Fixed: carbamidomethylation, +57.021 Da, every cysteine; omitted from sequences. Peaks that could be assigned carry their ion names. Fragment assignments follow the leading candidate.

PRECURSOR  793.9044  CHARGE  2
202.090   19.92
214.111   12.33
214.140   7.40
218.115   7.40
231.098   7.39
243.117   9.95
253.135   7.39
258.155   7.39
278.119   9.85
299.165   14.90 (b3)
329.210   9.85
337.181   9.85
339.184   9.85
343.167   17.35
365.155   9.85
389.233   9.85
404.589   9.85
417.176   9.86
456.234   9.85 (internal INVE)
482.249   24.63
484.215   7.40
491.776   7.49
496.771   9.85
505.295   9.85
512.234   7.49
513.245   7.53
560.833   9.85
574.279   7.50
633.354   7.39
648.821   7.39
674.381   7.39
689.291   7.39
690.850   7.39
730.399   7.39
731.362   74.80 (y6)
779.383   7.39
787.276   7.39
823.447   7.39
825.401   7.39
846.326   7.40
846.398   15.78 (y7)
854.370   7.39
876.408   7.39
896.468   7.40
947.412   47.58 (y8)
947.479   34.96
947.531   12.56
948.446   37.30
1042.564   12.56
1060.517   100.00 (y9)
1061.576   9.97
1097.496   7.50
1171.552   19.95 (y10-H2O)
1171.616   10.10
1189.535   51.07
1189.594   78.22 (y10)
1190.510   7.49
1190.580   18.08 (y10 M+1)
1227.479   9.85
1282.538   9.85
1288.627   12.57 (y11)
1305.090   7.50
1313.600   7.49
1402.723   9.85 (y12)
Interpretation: AINVELTDAELNER
Estimated probability: 99%
Intensity explained: 41%; Bond coverage: 7 of 13; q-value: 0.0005; Protein: dihydroxy-acid dehydratase (COLO4_20310, A0A1R3J0J1); Residues: 560-573; Protein's organism: Corchorus olitorius; Neutral mass: 1585.794 Da; Order not fixed by the main ion series: A1-I2, A9-R14

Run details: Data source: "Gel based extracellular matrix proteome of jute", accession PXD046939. The material is from Corchorus olitorius. Recorded for this sample: strain: O-4; material: seedling. The protease used was trypsin. Measured on TripleTOF 6600.